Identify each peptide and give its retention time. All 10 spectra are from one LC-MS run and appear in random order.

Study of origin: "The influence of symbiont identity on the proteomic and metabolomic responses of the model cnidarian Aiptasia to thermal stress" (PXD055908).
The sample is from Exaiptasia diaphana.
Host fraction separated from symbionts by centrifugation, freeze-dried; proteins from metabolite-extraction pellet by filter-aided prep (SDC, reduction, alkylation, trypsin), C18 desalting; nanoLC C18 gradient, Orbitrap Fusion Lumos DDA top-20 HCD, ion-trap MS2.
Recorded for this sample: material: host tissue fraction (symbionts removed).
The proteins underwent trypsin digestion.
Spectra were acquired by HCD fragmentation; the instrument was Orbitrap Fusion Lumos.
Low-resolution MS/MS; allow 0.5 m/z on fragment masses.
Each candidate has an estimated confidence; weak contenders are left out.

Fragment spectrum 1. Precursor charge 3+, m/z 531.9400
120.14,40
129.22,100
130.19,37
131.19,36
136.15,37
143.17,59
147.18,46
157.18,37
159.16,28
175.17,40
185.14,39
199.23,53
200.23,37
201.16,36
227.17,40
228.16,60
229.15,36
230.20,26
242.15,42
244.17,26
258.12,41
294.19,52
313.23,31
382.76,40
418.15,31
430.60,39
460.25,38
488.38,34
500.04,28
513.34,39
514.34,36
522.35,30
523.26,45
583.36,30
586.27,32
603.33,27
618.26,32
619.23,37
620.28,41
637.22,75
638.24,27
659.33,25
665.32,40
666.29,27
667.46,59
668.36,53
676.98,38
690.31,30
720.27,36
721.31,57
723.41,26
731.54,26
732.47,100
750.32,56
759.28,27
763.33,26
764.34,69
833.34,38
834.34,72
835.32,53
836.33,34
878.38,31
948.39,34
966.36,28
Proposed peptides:
1. LQEEKDSVELEFK, probability 99%
Peak identities: 120.14 is F immonium, 147.18 is y(1), 242.15 is b(2), 294.19 is y(2), 382.76 is y(6)^2+, 586.27 is b(10)^2+, 603.33 is y(10)-H2O^2+, 665.32 is y(5), 676.98 is y(11)^2+, 764.34 is y(6), 966.36 is y(8)
RT (min): 46.2

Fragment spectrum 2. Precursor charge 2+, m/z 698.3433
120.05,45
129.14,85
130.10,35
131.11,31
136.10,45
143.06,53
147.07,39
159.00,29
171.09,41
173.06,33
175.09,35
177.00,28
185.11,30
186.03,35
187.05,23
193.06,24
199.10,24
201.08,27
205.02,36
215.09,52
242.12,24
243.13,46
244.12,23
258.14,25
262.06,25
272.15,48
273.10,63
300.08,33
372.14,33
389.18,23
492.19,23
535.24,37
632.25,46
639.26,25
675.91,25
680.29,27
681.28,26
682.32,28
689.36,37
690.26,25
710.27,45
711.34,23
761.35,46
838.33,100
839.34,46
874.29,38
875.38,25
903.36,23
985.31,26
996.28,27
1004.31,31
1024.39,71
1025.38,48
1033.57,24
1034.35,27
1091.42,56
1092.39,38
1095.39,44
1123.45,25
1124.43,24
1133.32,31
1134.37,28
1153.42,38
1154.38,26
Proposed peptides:
1. LEESVQAFETSR, probability 99%
Peak identities: 120.05 is F immonium, 175.09 is y(1), 215.09 is a(2), 243.13 is b(2), 262.06 is y(2), 372.14 is b(3), 492.19 is y(4), 639.26 is y(5), 689.36 is parent-H2O^2+, 710.27 is y(6), 711.34 is y(6) 13C, 838.33 is y(7), 839.34 is y(7) 13C, 1024.39 is y(9), 1025.38 is y(9) 13C, 1153.42 is y(10), 1154.38 is y(10) 13C
RT (min): 48.9

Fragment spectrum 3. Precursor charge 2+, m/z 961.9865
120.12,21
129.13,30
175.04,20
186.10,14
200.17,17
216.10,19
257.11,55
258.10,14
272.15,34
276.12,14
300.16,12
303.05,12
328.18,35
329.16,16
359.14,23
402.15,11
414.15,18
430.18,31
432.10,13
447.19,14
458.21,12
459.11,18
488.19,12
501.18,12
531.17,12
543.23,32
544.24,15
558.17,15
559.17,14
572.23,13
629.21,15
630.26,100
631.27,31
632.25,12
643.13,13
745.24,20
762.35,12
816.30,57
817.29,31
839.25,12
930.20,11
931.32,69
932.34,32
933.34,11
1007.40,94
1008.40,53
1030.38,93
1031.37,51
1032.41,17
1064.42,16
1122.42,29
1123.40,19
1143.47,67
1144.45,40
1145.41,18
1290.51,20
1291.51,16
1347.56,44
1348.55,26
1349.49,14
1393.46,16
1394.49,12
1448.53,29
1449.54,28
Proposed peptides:
1. AGQAFTGFIVDADSPGITR, probability 99%
Peak identities: 120.12 is F immonium, 129.13 is b(2), 175.04 is y(1), 257.11 is b(3), 276.12 is y(2), 328.18 is b(4), 447.19 is a(5), 458.21 is b(5)-NH3, 543.23 is y(5), 544.24 is y(5) 13C, 558.17 is b(6)-H2O, 572.23 is y(11)^2+, 630.26 is y(6), 631.27 is y(6) 13C, 745.24 is y(7), 762.35 is b(8)-H2O, 816.30 is y(8), 817.29 is y(8) 13C, 931.32 is y(9), 932.34 is y(9) 13C, 1030.38 is y(10), 1031.37 is y(10) 13C, 1143.47 is y(11), 1144.45 is y(11) 13C, 1290.51 is y(12), 1291.51 is y(12) 13C, 1347.56 is y(13), 1348.55 is y(13) 13C, 1448.53 is y(14), 1449.54 is y(14) 13C
RT (min): 74.2

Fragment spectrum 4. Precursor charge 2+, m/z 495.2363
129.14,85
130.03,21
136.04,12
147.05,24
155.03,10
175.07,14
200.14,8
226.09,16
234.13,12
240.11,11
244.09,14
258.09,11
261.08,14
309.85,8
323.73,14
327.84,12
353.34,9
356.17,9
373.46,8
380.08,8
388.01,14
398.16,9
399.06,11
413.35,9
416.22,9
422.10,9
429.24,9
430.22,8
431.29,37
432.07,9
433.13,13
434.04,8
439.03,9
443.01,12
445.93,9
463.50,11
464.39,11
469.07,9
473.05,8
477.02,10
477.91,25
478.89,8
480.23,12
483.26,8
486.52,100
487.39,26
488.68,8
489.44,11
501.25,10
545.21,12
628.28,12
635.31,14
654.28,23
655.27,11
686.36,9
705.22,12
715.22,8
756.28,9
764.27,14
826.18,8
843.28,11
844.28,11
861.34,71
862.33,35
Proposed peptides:
1. QGVC(cam)FHNK, probability 98%
Peak identities: 129.14 is y(1)-H2O, 147.05 is y(1), 244.09 is y(2)-NH3, 261.08 is y(2), 353.34 is y(5)^2+, 380.08 is y(3)-H2O, 398.16 is y(3), 431.29 is y(7)^2+, 486.52 is parent-H2O^2+, 545.21 is y(4), 705.22 is y(5), 826.18 is b(7)-NH3, 843.28 is b(7), 861.34 is y(7), 862.33 is y(7) 13C
RT (min): 15.5

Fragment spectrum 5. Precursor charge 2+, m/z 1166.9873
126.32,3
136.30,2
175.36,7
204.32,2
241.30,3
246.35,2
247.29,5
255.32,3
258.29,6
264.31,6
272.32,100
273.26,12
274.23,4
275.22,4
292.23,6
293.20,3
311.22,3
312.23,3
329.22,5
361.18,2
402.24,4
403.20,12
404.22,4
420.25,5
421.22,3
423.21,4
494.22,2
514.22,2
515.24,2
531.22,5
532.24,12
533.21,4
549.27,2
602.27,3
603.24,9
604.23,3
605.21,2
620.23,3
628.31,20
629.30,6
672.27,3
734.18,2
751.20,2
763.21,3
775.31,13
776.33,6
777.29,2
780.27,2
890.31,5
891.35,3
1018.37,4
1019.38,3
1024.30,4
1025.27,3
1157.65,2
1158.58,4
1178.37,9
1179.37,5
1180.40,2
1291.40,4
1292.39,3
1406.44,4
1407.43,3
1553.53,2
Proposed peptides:
1. QYQEAC(cam)FDIC(cam)QDFPSGDPR, probability 99%
Peak identities: 264.31 is a(2), 272.32 is y(2), 292.23 is b(2), 402.24 is b(3)-H2O, 403.20 is b(3)-NH3, 404.22 is b(3)-NH3 13C, 420.25 is b(3), 514.22 is y(5)-NH3, 532.24 is b(4)-NH3, 533.21 is b(4)-NH3 13C, 549.27 is b(4), 602.27 is b(5)-H2O, 603.24 is b(5)-NH3, 604.23 is b(5)-NH3 13C, 620.23 is b(5), 628.31 is y(6), 629.30 is y(6) 13C, 763.21 is b(6)-NH3, 775.31 is y(7), 776.33 is y(7) 13C, 780.27 is b(6), 890.31 is y(8), 891.35 is y(8) 13C, 1018.37 is y(9), 1019.38 is y(9) 13C, 1024.30 is b(8)-H2O, 1178.37 is y(10), 1179.37 is y(10) 13C, 1406.44 is y(12), 1407.43 is y(12) 13C
RT (min): 70.5

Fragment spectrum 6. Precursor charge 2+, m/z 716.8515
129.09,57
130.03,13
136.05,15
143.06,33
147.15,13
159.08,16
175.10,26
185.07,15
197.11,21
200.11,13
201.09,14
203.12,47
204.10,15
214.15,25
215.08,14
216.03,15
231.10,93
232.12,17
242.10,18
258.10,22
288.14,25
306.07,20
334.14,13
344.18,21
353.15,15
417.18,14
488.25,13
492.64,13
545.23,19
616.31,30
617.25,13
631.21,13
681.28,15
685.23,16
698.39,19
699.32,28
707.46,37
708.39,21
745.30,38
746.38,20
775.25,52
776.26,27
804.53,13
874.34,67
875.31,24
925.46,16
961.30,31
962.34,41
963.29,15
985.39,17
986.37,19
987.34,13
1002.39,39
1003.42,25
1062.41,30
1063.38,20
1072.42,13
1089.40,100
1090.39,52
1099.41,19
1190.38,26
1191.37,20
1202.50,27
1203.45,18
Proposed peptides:
1. TELSQEEAQEIR, probability 99%
Peak identities: 175.10 is y(1), 203.12 is a(2), 231.10 is b(2), 288.14 is y(2), 344.18 is b(3), 417.18 is y(3), 545.23 is y(4), 616.31 is y(5), 617.25 is y(5) 13C, 707.46 is parent-H2O^2+, 745.30 is y(6), 746.38 is y(6) 13C, 874.34 is y(7), 875.31 is y(7) 13C, 985.39 is y(8)-NH3, 1002.39 is y(8), 1003.42 is y(8) 13C, 1072.42 is y(9)-NH3, 1089.40 is y(9), 1090.39 is y(9) 13C, 1202.50 is y(10), 1203.45 is y(10) 13C
RT (min): 38.8

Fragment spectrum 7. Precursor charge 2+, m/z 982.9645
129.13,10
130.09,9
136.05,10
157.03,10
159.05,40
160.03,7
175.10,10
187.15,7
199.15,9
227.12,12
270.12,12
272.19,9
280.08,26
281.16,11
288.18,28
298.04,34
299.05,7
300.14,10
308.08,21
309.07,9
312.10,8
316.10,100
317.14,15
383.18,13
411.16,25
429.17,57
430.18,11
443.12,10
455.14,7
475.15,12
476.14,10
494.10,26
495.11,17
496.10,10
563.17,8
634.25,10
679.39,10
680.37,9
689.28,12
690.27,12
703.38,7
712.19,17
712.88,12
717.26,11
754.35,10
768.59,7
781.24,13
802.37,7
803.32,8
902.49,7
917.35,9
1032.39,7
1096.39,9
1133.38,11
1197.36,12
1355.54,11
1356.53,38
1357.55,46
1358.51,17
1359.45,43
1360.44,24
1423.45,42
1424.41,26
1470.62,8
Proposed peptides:
1. EWILPETDSIM(ox)ASEEAK, probability 99%
Peak identities: 159.05 is W immonium, 288.18 is a(2), 298.04 is b(2)-H2O, 316.10 is b(2), 411.16 is b(3)-H2O, 429.17 is b(3), 430.18 is b(3) 13C, 476.14 is y(4), 563.17 is y(5), 634.25 is y(6), 703.38 is y(13)-H2O^2+, 712.19 is y(13)^2+, 768.59 is y(14)^2+, 781.24 is y(7), 1096.39 is y(10), 1197.36 is y(11), 1423.45 is y(13), 1424.41 is y(13) 13C
RT (min): 71.1

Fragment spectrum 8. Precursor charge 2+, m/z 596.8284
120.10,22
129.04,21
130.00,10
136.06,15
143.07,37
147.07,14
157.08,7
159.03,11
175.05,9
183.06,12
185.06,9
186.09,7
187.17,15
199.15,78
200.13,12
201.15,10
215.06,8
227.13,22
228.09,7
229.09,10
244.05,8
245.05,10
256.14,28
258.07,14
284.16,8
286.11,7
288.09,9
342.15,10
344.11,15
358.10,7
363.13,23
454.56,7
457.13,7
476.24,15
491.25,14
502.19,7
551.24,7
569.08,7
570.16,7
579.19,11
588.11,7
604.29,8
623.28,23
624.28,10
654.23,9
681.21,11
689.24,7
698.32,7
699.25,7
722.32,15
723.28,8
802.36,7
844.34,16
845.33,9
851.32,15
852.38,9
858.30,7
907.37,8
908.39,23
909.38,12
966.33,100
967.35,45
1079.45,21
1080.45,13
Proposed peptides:
1. LLDEVFISEK, probability 99%
Peak identities: 120.10 is F immonium, 129.04 is y(1)-H2O, 147.07 is y(1), 199.15 is a(2), 227.13 is b(2), 258.07 is y(2)-H2O, 342.15 is b(3), 363.13 is y(3), 476.24 is y(4), 623.28 is y(5), 624.28 is y(5) 13C, 689.24 is a(6), 699.25 is b(6)-H2O, 722.32 is y(6), 723.28 is y(6) 13C, 802.36 is a(7), 851.32 is y(7), 852.38 is y(7) 13C, 966.33 is y(8), 967.35 is y(8) 13C, 1079.45 is y(9), 1080.45 is y(9) 13C
RT (min): 65.3

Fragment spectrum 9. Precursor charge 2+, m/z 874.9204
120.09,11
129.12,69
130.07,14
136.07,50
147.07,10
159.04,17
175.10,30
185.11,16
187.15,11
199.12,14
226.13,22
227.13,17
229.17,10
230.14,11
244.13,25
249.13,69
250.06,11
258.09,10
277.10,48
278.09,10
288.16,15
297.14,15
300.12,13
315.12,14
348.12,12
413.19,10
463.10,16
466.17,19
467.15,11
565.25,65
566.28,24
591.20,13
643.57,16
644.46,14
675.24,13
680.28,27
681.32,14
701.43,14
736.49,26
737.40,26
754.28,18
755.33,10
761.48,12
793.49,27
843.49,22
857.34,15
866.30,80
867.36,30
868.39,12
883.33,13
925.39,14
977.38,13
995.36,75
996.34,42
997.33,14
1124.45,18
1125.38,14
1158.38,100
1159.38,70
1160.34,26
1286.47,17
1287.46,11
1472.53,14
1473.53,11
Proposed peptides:
1. YLADKYEWDVGYAR, probability 99%
Peak identities: 159.04 is W immonium, 175.10 is y(1), 229.17 is y(2)-NH3, 249.13 is a(2), 277.10 is b(2), 348.12 is b(3), 463.10 is b(4), 466.17 is y(4), 565.25 is y(5), 566.28 is y(5) 13C, 591.20 is b(5), 680.28 is y(6), 681.32 is y(6) 13C, 701.43 is y(11)^2+, 754.28 is b(6), 755.33 is b(6) 13C, 793.49 is y(13)^2+, 883.33 is b(7), 977.38 is y(8)-H2O, 995.36 is y(8), 996.34 is y(8) 13C, 1158.38 is y(9), 1159.38 is y(9) 13C, 1286.47 is y(10), 1287.46 is y(10) 13C, 1472.53 is y(12), 1473.53 is y(12) 13C
RT (min): 59.5

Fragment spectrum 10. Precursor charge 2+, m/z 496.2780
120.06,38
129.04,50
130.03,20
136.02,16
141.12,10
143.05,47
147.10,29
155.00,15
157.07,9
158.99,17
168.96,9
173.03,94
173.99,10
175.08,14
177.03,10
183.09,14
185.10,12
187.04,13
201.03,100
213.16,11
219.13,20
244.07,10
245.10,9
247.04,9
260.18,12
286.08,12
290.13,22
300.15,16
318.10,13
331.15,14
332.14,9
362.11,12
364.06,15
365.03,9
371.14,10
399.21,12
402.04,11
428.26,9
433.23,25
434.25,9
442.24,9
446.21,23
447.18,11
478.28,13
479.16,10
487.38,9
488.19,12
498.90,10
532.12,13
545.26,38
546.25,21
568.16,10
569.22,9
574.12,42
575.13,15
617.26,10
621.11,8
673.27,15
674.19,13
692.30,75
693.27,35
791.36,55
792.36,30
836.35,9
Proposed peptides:
1. AEVFVDALK, probability 99%
Peak identities: 120.06 is F immonium, 129.04 is y(1)-H2O, 147.10 is y(1), 173.03 is a(2), 183.09 is b(2)-H2O, 201.03 is b(2), 260.18 is y(2), 300.15 is b(3), 331.15 is y(3), 446.21 is y(4), 487.38 is parent-H2O^2+, 545.26 is y(5), 692.30 is y(6), 693.27 is y(6) 13C, 791.36 is y(7), 792.36 is y(7) 13C
RT (min): 54.8